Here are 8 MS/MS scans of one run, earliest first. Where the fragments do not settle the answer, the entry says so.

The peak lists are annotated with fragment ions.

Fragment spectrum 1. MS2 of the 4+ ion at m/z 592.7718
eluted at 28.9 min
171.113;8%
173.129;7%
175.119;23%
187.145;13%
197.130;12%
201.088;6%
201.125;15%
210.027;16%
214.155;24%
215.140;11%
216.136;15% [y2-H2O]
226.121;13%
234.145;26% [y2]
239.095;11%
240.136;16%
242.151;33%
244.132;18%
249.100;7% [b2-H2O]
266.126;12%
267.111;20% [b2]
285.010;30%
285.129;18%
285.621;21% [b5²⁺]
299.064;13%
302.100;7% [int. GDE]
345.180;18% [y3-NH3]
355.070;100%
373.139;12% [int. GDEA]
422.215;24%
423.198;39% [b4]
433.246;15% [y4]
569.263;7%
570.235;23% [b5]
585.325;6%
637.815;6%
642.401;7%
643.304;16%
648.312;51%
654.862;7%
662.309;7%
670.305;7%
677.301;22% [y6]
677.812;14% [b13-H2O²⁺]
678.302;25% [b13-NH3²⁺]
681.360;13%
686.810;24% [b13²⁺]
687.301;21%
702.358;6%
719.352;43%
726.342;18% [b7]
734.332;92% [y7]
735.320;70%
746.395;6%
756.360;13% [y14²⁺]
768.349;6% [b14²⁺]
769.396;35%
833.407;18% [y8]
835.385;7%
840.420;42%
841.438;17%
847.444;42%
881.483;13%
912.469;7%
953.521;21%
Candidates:
  HQ(deam)GVM(ox)VGMGQKDSYVGDEAQSK - uncertain, 60%
  HQGVM(ox)VGMGQKDSYVGDEAQSK at M+1 - outside chance, 15%
  anything else - outside chance, 25%

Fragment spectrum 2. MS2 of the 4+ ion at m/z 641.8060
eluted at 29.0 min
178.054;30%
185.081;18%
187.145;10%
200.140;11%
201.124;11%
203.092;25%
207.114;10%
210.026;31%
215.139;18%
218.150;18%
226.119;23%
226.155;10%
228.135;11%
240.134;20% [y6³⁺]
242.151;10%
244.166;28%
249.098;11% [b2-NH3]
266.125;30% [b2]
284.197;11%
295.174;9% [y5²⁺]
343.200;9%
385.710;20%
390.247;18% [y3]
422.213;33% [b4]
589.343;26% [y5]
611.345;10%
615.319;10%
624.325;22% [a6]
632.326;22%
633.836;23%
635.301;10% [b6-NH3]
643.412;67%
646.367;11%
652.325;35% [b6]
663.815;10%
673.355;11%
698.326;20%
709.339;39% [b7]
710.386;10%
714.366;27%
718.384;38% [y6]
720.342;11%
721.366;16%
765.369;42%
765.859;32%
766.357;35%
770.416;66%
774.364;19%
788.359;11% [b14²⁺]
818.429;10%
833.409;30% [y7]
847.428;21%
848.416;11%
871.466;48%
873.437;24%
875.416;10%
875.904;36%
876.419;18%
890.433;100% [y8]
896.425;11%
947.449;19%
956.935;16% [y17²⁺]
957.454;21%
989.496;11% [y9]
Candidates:
  HQGVMVGMGQK(cam)DSYVGDEAQSKR - outside chance, 25%
  HQGVMVGM(cam)GQKDSYVGDEAQSKR - outside chance, 10%
  anything else - favoured, 65%

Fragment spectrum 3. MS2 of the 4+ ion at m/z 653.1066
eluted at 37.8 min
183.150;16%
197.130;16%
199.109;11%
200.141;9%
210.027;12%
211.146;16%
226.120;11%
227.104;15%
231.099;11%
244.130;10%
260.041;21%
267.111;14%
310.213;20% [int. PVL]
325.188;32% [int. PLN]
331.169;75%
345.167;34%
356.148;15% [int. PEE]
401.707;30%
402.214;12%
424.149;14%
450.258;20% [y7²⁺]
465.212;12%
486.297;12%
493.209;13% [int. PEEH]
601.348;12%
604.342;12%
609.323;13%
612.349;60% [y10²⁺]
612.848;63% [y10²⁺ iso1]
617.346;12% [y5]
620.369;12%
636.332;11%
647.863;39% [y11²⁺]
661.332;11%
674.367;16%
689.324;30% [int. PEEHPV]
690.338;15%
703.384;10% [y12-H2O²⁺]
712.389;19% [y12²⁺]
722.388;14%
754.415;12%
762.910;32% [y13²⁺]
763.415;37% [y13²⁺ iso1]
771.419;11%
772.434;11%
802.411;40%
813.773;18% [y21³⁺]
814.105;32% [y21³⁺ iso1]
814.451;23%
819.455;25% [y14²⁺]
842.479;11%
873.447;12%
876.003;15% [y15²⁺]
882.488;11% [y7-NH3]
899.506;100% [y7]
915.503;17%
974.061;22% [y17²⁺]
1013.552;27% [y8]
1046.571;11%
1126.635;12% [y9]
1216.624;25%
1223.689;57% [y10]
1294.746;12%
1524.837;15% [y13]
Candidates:
  VAPEEHPVLLTEAPLNPK(cam)ANREK - uncertain, 45%
  VAPEEHPVLLTEAPLNPKANRE(cam)K - outside chance, 15%
  VAPEEHPVLLTEAPLNPKANREK(cam) - outside chance, 5%
  anything else - outside chance, 35%

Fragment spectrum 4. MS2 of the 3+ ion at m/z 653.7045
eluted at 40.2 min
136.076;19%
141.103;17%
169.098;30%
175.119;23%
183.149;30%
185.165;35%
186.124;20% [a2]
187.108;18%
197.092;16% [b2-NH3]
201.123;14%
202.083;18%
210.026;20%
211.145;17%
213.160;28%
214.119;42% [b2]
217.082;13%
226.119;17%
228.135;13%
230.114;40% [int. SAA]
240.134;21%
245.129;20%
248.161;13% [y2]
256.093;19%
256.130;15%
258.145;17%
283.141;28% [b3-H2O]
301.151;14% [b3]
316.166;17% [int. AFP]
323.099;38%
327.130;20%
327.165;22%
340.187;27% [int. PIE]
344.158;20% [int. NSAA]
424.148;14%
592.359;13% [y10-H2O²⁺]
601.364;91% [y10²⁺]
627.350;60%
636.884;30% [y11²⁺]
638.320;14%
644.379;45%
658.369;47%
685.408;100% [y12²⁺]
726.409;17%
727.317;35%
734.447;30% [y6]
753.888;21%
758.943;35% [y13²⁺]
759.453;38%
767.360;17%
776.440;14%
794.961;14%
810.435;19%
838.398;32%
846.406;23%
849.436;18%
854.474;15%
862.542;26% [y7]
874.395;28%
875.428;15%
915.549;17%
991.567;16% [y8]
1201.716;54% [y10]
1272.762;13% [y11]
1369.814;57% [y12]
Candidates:
  VNSAAFPAPIEKTISK(cam)TK - uncertain, 55%
  VNSAAFPAPIEKTISKTK(cam) - outside chance, 15%
  anything else - outside chance, 30%

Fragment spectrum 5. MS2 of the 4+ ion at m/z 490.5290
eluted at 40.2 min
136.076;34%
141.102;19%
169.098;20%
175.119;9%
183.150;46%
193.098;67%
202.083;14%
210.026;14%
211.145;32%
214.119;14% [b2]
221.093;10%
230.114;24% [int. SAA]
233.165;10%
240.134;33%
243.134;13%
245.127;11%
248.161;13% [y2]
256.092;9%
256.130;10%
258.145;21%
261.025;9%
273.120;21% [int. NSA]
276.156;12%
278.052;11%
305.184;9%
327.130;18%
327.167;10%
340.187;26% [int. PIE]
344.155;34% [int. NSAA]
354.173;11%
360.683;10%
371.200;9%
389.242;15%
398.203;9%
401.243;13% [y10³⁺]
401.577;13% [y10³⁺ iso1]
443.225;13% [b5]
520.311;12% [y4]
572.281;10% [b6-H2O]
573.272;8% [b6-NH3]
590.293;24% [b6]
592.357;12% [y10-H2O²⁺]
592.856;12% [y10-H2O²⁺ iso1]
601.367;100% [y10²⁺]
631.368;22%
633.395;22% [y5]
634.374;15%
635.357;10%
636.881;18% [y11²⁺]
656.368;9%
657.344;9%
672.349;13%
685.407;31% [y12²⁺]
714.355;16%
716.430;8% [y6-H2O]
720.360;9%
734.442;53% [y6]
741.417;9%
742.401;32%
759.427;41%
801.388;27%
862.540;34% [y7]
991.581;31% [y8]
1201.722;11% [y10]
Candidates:
  VNSAAFPAPIEKTISK(cam)TK - favoured, 70%
  anything else - outside chance, 30%

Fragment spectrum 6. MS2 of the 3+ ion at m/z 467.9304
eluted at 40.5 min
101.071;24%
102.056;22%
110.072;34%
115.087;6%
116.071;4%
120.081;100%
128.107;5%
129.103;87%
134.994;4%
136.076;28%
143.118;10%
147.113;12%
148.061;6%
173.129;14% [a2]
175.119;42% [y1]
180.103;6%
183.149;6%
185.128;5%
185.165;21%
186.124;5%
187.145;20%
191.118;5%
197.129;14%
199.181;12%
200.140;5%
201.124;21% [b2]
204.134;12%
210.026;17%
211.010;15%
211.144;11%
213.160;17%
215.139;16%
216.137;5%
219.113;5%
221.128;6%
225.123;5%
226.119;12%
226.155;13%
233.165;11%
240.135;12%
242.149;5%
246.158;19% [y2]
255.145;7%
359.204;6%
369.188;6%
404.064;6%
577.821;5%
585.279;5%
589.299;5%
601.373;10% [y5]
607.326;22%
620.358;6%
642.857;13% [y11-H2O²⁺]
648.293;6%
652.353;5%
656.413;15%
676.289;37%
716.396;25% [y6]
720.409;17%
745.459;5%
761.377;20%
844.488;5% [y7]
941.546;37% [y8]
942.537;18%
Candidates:
  VTIM(ox)PKDIQ(deam)LAR - probable, 95%

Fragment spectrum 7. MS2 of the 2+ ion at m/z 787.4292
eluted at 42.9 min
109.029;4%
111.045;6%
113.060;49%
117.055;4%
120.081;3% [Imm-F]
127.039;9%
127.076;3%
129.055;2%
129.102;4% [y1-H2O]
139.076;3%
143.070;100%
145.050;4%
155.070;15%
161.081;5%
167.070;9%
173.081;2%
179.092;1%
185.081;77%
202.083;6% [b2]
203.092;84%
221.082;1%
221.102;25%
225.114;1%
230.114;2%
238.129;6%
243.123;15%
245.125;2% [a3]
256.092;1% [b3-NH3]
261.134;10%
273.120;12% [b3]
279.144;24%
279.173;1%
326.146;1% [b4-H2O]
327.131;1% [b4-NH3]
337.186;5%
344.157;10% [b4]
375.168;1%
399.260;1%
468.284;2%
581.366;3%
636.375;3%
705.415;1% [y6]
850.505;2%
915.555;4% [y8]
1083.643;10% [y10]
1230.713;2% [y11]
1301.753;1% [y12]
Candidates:
  NSAAFPAPIEKTISK - probable, 90%

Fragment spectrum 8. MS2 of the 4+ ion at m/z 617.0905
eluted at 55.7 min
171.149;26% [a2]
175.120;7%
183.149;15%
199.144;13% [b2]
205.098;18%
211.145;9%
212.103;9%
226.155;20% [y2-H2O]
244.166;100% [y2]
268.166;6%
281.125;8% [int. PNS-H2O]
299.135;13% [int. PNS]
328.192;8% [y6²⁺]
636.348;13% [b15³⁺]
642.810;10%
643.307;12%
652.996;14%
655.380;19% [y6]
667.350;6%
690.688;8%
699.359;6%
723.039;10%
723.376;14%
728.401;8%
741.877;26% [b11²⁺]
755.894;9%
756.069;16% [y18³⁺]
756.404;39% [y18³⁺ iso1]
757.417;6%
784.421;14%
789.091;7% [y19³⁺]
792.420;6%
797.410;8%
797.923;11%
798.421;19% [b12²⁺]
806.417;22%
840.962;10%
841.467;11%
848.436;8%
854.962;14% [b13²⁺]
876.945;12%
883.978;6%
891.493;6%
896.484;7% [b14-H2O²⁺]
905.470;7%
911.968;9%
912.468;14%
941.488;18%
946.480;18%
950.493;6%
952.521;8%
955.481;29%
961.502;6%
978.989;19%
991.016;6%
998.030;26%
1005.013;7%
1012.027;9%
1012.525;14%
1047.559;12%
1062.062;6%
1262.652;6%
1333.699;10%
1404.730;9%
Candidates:
  VVFQEFRQRYEILTPNSIPK at M+1 - probable, 90%

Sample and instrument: The biological material was derived from Homo sapiens. The study asks whether the long noncoding RNA HOXA10-HOXA9 encodes a microprotein (HDSP) and how it drives gastric cancer. Mass spectrometry was used to confirm the endogenous HDSP peptide from gel bands of gastric cancer cells or specimens, to find proteins that bind HDSP or MECOM by Flag pull-down, and to find HLA-bound HDSP peptides. Proteolysis was carried out with trypsin. These are HCD spectra acquired on Q Exactive HF.